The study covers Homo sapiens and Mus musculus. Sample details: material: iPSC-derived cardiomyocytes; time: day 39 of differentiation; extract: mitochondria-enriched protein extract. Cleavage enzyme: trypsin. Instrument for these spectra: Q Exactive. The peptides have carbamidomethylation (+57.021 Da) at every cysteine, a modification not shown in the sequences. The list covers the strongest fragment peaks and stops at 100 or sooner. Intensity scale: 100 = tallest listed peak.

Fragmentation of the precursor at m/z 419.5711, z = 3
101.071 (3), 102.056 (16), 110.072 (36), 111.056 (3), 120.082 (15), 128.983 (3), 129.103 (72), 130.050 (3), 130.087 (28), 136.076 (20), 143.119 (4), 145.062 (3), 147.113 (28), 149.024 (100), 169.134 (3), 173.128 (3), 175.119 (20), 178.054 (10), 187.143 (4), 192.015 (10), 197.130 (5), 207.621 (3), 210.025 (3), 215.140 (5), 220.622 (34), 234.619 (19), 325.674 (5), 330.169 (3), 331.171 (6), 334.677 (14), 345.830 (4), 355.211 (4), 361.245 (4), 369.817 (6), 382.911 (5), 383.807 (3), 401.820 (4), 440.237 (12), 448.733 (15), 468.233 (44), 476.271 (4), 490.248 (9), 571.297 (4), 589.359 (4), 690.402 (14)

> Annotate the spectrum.
129.103: y1-H2O | 468.233: b4 | 110.072: immonium H | 130.087: y1-NH3 | 147.113: y1 | 234.619: b4 2+ | 448.733: b8 2+ | 334.677: b6 2+ | 690.402: y6 | 440.237: a4 | 490.248: b9-H2O 2+ | 331.171: b3 | 325.674: b6-H2O 2+ | 361.245: y3 | 589.359: y5 | 476.271: y4 | 330.169: int(TID)

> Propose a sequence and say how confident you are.
- RSSHVTIDTLK - high, 99%